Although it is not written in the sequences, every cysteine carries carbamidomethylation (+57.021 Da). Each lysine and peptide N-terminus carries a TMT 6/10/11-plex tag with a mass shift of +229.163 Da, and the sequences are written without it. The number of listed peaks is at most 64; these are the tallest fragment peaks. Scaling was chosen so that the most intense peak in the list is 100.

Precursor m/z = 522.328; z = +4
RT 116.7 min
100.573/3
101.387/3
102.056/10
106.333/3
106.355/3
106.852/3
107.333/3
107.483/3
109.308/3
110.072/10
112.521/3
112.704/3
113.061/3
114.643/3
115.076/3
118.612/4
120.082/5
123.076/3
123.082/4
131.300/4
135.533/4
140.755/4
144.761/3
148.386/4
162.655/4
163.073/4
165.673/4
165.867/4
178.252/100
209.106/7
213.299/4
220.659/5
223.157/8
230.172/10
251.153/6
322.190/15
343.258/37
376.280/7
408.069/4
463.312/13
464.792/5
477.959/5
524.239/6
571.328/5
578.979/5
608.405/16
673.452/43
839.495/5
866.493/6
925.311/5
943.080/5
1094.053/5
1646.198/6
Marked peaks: 102.06 = imm(E) | 110.07 = imm(H) | 223.16 = y2-H2O++ | 230.17 = intact tag | 322.19 = IAH internal | 343.26 = b1 | 376.28 = y1 | 463.31 = y2 | 524.24 = PPAEE internal | 608.41 = b4 | 673.45 = y4 | 866.49 = b6
Candidate: LPPAEEIIAHLPLSK, probability 0.90
PTMs: only the fixed ones
Molecular formula: C92[13C]8H166N20[15N]2O25
Theoretical neutral mass: 2085.2604 Da
Explained intensity: 41%
Backbone bonds with an ion: 6 of 14
Protein match: Phospho-2-dehydro-3-deoxyheptonate aldolase (Dhaf_2517, B8FUD1)
Position in protein: 9-23
Species: Desulfitobacterium hafniense
Precursor neutral mass: 2085.283 Da

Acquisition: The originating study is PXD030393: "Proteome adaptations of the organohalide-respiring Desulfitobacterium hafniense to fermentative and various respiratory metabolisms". This one is from Desulfitobacterium hafniense DCB-2. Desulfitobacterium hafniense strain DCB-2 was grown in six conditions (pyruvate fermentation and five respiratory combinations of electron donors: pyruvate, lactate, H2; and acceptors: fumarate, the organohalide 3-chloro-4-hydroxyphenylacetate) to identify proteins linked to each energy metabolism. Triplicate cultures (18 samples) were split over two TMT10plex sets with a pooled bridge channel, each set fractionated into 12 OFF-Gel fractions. Sample conditions: strain: DCB-2; material: cells; extract: OFF-Gel peptide fraction; fraction: 05. The proteins had been digested by trypsin. Mass spectrometer: Orbitrap Fusion Lumos. Fragmentation method: HCD.